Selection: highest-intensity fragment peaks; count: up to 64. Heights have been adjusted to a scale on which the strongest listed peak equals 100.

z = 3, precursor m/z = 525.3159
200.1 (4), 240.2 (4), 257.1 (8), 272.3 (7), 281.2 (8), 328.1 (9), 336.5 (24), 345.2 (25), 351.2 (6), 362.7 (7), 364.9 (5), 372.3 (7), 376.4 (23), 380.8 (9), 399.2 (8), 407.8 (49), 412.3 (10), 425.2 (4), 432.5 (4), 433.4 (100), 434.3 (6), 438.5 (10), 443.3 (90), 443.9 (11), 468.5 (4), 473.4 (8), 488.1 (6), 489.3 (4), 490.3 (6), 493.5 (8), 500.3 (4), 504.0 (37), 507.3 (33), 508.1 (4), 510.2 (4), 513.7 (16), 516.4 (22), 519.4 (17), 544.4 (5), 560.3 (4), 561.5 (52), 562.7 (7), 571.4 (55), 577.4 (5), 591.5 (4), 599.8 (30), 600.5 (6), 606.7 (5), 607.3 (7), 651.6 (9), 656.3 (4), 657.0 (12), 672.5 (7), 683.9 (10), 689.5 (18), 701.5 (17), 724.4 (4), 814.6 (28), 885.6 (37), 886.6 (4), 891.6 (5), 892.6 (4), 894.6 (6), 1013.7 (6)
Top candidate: [TMT6plex]-TLEQLAQQGK[TMT6plex]
Assignment confidence: 99%
Mass error: +1.1 ppm | Matched intensity: 64% | Bonds covered: 6 of 9 | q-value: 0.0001 | Protein match: Homologous-pairing protein 2 homolog (PSMC3IP, Q9P2W1) | Protein positions: 50-59 | Precursor neutral mass: 1572.926 Da | Residues the ladder does not order: T1-Q4
Assignments: 281.2 is y3(2+) | 345.2 is y4(2+) | 376.4 is y1 | 380.8 is y5(2+) | 407.8 is b5(2+) | 433.4 is y2 | 443.3 is b6(2+) | 507.3 is b7(2+) | 519.4 is prec-18(3+) | 544.4 is y3-17 | 561.5 is y3 | 562.7 is y3 iso1 | 571.4 is b8(2+) | 599.8 is b9(2+) | 672.5 is y4-17 | 689.5 is y4 | 701.5 is b4 | 814.6 is b5 | 885.6 is b6 | 886.6 is b6 iso1 | 1013.7 is b7

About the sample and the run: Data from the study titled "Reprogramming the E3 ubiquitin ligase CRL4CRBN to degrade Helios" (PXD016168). The sample material stems from Homo sapiens. The sample: run type: fraction series; strain: Jurkat; material: cells; health: T-cell acute lymphoblastic leukemia cell line; time: 4 hours; tmt channels: vehicle (DMSO) x3, ALV1 1 µM, ALV2 1 µM; fraction: 19. Digest: trypsin. Acquired on Orbitrap Fusion Lumos with CID. The fragment scans are low resolution (about ±0.5 m/z).